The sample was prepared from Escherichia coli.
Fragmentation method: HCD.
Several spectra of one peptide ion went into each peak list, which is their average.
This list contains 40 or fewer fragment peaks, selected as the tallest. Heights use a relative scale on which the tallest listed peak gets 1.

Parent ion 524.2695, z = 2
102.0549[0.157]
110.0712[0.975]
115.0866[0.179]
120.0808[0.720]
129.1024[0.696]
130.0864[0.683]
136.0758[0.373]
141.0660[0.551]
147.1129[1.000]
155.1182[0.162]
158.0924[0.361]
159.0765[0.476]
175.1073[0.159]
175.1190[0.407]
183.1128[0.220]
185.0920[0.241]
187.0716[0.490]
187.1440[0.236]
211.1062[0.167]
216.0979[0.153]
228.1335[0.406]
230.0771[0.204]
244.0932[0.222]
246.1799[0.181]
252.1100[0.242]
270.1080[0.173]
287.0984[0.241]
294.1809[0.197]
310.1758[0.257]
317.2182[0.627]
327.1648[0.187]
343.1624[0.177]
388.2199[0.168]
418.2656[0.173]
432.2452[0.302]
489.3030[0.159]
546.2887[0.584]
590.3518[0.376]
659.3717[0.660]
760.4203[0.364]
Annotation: y1-H2O (129.1024), y1-NH3 (130.0864), y1 (147.1129), a2 (159.0765), b2 (187.0716), b3-H2O (270.1080), int. NN[Deamidated]G (287.0984), y3 (317.2182), int. LNN[Deamidated] (343.1624), y4 (432.2452), y5 (546.2887), y6 (659.3717), y7 (760.4203)
Proposed sequence: ADTTLNN[Deamidated]GLK
Chance of being right: 99%
PTMs: deamidation on N7
Molecular formula: C43H74N12O18
Stretches of unproven order: A1-D2, G8-L9